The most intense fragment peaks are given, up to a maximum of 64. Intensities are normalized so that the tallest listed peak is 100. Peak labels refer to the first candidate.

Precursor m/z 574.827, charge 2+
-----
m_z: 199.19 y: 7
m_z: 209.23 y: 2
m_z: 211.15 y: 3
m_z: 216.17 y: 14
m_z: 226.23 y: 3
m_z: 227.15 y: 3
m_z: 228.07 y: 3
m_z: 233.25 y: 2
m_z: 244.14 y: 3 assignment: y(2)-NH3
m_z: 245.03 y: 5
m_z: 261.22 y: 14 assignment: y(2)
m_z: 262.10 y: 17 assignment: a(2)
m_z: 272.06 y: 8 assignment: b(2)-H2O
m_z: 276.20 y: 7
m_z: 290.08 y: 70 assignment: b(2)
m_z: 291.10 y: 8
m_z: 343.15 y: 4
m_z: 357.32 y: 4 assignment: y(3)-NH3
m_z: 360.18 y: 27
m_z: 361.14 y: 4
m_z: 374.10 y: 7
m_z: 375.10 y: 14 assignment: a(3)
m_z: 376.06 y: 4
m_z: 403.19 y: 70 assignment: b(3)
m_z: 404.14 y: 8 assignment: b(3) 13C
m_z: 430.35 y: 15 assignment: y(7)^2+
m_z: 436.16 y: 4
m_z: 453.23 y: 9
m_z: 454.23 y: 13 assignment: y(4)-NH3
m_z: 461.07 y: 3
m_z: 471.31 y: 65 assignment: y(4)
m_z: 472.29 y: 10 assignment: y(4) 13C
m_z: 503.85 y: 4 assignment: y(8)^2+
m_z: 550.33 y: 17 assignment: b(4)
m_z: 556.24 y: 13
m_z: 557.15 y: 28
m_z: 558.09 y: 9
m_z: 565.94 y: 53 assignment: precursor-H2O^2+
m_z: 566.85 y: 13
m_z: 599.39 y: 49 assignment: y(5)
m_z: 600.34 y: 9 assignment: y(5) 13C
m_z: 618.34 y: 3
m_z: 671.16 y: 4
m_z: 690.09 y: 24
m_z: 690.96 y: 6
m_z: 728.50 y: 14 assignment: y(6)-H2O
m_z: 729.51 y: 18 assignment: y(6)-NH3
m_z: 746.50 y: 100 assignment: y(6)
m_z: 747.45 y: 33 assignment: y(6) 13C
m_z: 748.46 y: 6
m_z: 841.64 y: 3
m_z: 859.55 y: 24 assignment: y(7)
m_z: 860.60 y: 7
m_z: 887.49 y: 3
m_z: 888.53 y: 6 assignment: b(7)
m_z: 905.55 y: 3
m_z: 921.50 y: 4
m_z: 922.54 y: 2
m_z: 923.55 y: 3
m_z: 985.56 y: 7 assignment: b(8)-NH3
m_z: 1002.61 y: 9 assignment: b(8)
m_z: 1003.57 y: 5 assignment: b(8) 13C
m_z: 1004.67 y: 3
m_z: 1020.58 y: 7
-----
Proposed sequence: [Formyl]-NFLFKPLNK
Confidence: strong, 90%
Monoisotopic mass: 1147.6390 Da
Cleavages seen: 7 of 8
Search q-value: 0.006
Protein match: Actin-related protein 7 (ARP7, Q12406)
Position in protein: 289-297
Taxon: Saccharomyces cerevisiae
Stretches of unproven order: P6-L7

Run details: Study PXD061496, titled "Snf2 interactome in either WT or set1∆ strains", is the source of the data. The biological material was derived from Saccharomyces cerevisiae. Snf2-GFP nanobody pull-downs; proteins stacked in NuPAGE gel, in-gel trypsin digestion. Sample details: material: Snf2-GFP affinity purification; extract: GFP nanobody pull-down, in-gel trypsin digest. The digestion used trypsin. The peptides were measured on Orbitrap Fusion. Expect fragment mass errors of up to 0.5 m/z.